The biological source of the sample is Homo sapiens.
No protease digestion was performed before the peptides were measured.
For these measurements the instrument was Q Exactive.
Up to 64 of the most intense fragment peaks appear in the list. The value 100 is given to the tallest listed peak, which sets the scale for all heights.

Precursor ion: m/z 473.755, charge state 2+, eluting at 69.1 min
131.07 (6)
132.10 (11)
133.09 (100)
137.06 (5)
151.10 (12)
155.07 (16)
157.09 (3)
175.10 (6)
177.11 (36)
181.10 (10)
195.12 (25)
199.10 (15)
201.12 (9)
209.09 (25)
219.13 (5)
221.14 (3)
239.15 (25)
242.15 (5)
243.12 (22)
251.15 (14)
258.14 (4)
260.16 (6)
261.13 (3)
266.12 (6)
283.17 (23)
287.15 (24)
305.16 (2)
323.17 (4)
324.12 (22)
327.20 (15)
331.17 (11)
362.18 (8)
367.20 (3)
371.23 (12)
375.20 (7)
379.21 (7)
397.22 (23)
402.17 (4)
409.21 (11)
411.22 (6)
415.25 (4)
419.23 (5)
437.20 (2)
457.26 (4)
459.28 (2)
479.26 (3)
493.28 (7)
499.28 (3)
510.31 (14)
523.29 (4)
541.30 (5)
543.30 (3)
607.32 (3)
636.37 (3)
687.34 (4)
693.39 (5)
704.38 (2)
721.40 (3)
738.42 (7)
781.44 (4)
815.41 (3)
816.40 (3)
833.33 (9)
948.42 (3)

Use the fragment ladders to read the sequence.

A precursor at m/z 473.755 with charge 2+ means a neutral mass of 945.495 Da.

The y ions, taken from the C-terminus, build up from water plus a proton (19.018):
y1 132.10: +113.08 = L/I
y2 260.16: +128.06 = Q
y3 397.22: +137.06 = H
y4 510.31: +113.09 = L/I
y6 738.42: +228.11 = possibly D + L/I, or E + V, or M + P
What remains between the final y ion and the whole peptide (MH+)? 208.08 = possibly A + H

In the b series, reading runs from the N-terminus and begins at a proton (1.007):
b2 209.09: +208.08 = possibly A + H
b3 324.12: +115.03 = D
b4 437.20: +113.08 = L/I
b? 815.41: +378.21 = an unassigned stretch
Spacing between the final b ion and MH+ minus water: 113.08 = L/I

Partial sequence: [208.08 Da]DLLHQL. Each L may be isoleucine.

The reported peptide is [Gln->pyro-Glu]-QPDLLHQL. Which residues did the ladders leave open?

Gap 208.08 -> [Gln->pyro-Glu]-QP (208.085)
Whole peptide: calculated 945.492 Da, measured 945.495.

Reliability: very high, 99%
Interpreted peaks: 132.10 y1, 181.10 a2, 209.09 b2, 242.15 y2-H2O, 260.16 y2, 324.12 b3, 379.21 y3-H2O, 397.22 y3, 409.21 a4, 437.20 b4, 479.26 DLLH internal, 493.28 y4-NH3, 510.31 y4, 738.42 y6, 815.41 b7